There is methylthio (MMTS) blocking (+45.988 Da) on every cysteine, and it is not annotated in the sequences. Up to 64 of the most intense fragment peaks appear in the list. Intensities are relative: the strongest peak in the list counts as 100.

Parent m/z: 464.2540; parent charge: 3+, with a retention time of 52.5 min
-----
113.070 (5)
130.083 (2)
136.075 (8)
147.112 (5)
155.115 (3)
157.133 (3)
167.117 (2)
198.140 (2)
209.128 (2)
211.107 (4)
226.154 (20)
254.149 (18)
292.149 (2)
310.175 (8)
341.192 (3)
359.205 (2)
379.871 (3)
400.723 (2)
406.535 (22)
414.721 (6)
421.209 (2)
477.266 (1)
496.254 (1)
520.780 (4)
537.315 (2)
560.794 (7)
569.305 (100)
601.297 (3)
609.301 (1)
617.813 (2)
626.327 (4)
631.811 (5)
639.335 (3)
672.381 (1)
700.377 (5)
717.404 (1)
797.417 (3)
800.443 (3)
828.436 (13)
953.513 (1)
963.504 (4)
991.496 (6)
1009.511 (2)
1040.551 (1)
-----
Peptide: (+26)-LNPSRPVYQYK
ID confidence: strong
Intensity explained: 68%; Backbone bonds with an ion: 8 of 10; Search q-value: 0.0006; Precursor neutral mass: 1389.740 Da; Stretches of unproven order: S4-R5, P6-V7
Peak labels: y9(2+) 569.305; a2 226.154; b2 254.149; y2 310.175; Y immonium 136.075; y9-17(2+) 560.794; PSRPVY internal 700.377; y1 147.112; y3-17(2+) 211.107; y10(2+) 626.327; y8(2+) 520.780; y6 797.417; PSR internal 341.192; y9(3+) 379.871; y4 601.297; PSRPV internal 537.315; y10-17(2+) 617.813; b4-17 421.209; y8 1040.551; b8(2+) 477.266; b8 953.513

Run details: Proteins were proteolysed with trypsin. Spectrometer: LTQ Orbitrap Elite.